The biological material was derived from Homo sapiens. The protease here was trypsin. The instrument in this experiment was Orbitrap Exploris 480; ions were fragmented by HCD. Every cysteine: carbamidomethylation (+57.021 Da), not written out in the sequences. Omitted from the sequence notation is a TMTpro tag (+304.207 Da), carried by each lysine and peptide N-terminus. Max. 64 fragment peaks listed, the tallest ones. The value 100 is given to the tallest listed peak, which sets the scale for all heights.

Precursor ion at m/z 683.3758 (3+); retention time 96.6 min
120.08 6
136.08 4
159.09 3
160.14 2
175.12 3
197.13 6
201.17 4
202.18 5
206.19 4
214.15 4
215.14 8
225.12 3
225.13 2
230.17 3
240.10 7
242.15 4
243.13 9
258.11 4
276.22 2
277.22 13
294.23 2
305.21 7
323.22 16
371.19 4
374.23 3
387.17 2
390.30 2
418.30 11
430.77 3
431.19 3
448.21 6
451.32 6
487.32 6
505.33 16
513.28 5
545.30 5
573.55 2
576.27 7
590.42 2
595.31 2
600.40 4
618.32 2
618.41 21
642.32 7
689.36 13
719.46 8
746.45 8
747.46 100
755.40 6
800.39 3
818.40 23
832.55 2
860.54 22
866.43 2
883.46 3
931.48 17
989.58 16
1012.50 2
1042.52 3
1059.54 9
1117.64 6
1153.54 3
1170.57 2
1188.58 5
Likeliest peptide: LSLEIEQLELQRDSA
Match probability: 0.99
Close rivals: none in contention
Molecular formula: C82[13C]7H151N21[15N]2O31
Calculated monoisotopic mass: 2047.1122 Da
Cleavages seen: 11 of 14
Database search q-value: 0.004
Source protein: C4b-binding protein alpha chain (C4BPA, P04003)
Residues the ladder does not order: R12-A15
Fragment matches: 214.15 internal QL-CO, 215.14 internal LE-CO, 225.12 internal LE-H2O, 240.10 internal EQ-H2O, 242.15 internal QL, 243.13 internal LE, 258.11 internal EQ, 305.21 intact tag, 371.19 internal IEQ, 390.30 a1+, 418.30 b1+, 431.19 y4-NH3+, 448.21 y4+, 487.32 b2-H2O+, 505.33 b2+, 513.28 internal LQRD, 576.27 y5+, 590.42 a3+, 600.40 b3-H2O+, 618.41 b3+, 689.36 y6+, 719.46 a4+, 747.46 b4+, 800.39 y7-H2O+, 818.40 y7+, 832.55 a5+, 860.54 b5+, 931.48 y8+, 989.58 b6+, 1042.52 y9-NH3+, 1059.54 y9+, 1117.64 b7+, 1170.57 y10-H2O+, 1188.58 y10+